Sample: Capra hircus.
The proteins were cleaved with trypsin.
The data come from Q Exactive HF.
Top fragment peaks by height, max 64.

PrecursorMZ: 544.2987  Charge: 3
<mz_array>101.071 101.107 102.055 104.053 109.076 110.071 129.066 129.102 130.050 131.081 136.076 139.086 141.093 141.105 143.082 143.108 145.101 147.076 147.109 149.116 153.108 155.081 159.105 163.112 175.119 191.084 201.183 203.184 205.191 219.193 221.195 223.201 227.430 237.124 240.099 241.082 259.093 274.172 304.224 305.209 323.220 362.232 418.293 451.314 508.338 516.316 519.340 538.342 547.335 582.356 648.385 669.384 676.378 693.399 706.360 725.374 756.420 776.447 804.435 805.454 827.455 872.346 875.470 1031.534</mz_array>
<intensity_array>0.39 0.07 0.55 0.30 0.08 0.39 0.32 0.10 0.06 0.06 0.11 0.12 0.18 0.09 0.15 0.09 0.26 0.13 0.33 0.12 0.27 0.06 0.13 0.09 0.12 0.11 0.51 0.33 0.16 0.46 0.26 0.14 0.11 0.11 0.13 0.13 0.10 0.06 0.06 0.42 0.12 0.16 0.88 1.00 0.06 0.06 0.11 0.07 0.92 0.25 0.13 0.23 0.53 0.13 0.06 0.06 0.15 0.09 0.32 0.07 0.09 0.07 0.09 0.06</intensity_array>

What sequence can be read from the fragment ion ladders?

For precursor m/z 544.2987 and charge 3+: neutral mass 1629.874 Da.

Take water plus a proton (19.018) as the start and read the y series from the C-terminus:
y1 451.314: +432.296 = K(+304.21)
y2 582.356: +131.042 = M
y3 669.384: +87.028 = S
y4 756.420: +87.036 = S
y5 827.455: +71.035 = A
Spacing between the final y ion and MH+: 803.43 = a gap (residues unknown)

b ions read from the N-terminal end; the starting point is a proton (1.007):
b1 418.293: +417.286 = L/I with the terminal +304.21
b2 547.335: +129.042 = E
b3 676.378: +129.043 = E
b4 804.435: +128.057 = Q
b5 875.470: +71.035 = A

Match: [iTRAQ8plex]-LEEQASSMK[iTRAQ8plex], calculated mass 1629.886 Da. Note that the steps do not separate L from I.

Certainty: 0.99
Peak annotations: [(451.314, "y1"), (582.356, "y2"), (669.384, "y3"), (756.420, "y4"), (827.455, "y5"), (418.293, "b1"), (547.335, "b2"), (676.378, "b3"), (804.435, "b4"), (875.470, "b5"), (519.340, "a2"), (648.385, "a3"), (101.071, "imm Q"), (102.055, "imm E"), (104.053, "imm M"), (305.209, "cleaved tag")]